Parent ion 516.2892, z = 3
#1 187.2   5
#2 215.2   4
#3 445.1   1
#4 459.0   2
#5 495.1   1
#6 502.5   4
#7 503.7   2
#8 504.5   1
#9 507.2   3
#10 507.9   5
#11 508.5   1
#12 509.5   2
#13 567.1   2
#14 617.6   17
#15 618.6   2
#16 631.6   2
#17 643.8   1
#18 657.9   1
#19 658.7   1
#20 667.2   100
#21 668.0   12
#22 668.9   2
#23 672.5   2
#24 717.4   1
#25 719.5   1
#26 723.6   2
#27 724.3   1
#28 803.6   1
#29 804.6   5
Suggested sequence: TLVTEMLEGAGLGKK, probability 90%
PTMs: none
Calculated mass: 1545.8436 Da
Mass error: +1.4 ppm
Bond coverage: 2 of 14
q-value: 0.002
Residues whose order the peaks leave open: T1-L2, T4-K15
Labelled peaks:
#1 187.2   5 (a2)
#2 215.2   4 (b2)
#3 445.1   1 (?)
#4 459.0   2 (?)
#5 495.1   1 (?)
#6 502.5   4 (?)
#7 503.7   2 (?)
#8 504.5   1 (?)
#9 507.2   3 (?)
#10 507.9   5 (?)
#11 508.5   1 (?)
#12 509.5   2 (?)
#13 567.1   2 (?)
#14 617.6   17 (y12^2)
#15 618.6   2 (?)
#16 631.6   2 (?)
#17 643.8   1 (?)
#18 657.9   1 (?)
#19 658.7   1 (?)
#20 667.2   100 (y13^2)
#21 668.0   12 (?)
#22 668.9   2 (?)
#23 672.5   2 (?)
#24 717.4   1 (?)
#25 719.5   1 (?)
#26 723.6   2 (?)
#27 724.3   1 (?)
#28 803.6   1 (?)
#29 804.6   5 (?)

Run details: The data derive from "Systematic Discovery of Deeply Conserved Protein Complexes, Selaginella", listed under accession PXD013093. Source organism: Selaginella moellendorffii. Recorded for this sample: run type: fraction series; material: green tissue; extract: native protein extract, size exclusion chromatography; fraction: SEC fraction 20. Enzyme: trypsin. Mass spectrometer used: Orbitrap Fusion Lumos. The fragment scans are low resolution (about ±0.5 m/z).